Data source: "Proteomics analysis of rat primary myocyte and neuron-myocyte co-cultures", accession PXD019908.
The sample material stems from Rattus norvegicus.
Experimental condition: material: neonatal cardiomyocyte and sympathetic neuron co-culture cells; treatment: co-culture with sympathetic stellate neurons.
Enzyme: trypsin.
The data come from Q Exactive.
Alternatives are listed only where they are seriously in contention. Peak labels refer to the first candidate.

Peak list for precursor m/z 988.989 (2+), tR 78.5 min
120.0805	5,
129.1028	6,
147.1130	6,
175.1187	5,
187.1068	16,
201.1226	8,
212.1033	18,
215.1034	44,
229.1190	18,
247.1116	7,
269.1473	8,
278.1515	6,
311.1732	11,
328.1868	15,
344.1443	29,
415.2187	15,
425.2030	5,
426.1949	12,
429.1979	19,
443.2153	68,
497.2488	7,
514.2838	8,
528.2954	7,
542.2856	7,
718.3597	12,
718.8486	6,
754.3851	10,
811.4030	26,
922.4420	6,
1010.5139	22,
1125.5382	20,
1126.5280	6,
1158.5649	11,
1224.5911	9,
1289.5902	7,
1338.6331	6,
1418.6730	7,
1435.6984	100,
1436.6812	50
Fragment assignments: y1 = 147.1130, y2 = 278.1515, y3 = 415.2187, y4 = 528.2954, y6 = 754.3851, y7 = 811.4030, y9 = 1010.5139, y10 = 1125.5382, y11 = 1224.5911, y12 = 1338.6331, y13 = 1435.6984, y13²⁺ = 718.3597, b2 = 215.1034, b3 = 328.1868, b4 = 443.2153, b5 = 542.2856, y1-H2O = 129.1028, y8-NH3 = 922.4420, y9-NH3²⁺ = 497.2488, y13-NH3 = 1418.6730, b4-H2O = 425.2030, a2 = 187.1068, a5 = 514.2838, int(DI-CO) = 201.1226, int(PN) = 212.1033, int(DI) = 229.1190, int(VPN) = 311.1732, int(DID) = 344.1443
Best match: VDIDVPNVDAQGPELHMK (confident)
Mods: none
Elemental formula: C85H137N23O29S
Intensity explained: 79%
Bonds covered: 14 of 17
Protein's organism: Rattus norvegicus
Residues whose order the peaks leave open: V1-D2, A10-Q11, P13-E14